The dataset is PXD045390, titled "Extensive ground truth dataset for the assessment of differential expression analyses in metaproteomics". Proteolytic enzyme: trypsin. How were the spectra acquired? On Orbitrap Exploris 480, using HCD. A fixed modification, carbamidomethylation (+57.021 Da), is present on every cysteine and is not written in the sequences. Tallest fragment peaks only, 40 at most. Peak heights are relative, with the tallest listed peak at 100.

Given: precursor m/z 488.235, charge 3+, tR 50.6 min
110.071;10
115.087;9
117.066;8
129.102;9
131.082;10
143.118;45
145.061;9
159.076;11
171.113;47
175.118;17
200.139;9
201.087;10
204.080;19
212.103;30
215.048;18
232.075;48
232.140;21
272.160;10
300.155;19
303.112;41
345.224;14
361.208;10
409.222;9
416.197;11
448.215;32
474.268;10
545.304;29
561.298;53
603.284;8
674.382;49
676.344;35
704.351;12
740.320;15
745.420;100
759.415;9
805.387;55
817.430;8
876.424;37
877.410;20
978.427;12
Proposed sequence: SGLNITHSEDYAR
Confidence: 90%
Theoretical neutral mass: 1461.6848 Da
Matched intensity: 9%
Cleavages seen: 6 of 12
Precursor neutral mass: 1461.683 Da
What each peak is: 175.118 = y1, 409.222 = y3, 740.320 = y6, 978.427 = y8, 603.284 = y10^2+, 145.061 = b2, 117.066 = a2, 110.071 = immonium H
Probable second peptide in the scan: ACALITDGR (2+), giving 232.075 = b2, 232.140 = y2, 303.112 = b3, 416.197 = b4, 448.215 = y4, 561.298 = y5, 674.382 = y6, 745.420 = y7